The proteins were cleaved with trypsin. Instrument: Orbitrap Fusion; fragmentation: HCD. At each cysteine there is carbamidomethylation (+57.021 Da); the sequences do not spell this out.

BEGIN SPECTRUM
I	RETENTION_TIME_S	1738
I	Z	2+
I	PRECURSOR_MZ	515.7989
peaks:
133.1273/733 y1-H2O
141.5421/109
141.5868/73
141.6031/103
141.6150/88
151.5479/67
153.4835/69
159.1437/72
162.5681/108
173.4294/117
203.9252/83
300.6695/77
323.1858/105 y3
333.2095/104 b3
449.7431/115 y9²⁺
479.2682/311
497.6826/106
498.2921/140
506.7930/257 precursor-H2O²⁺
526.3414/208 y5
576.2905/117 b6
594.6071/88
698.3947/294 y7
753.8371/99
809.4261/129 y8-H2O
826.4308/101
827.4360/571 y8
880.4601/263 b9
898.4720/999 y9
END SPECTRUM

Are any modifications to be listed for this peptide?
Yes (a SILAC label on K1, a SILAC label on K7 and a SILAC label on K10).

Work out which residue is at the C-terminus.
Lysine, K.

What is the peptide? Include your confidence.
K(+4)AEGDAK(+4)GDK(+4)
Probability correct: 0.99

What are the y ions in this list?
y3, y5, y7, y8 and y9.

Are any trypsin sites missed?
The peptide contains none.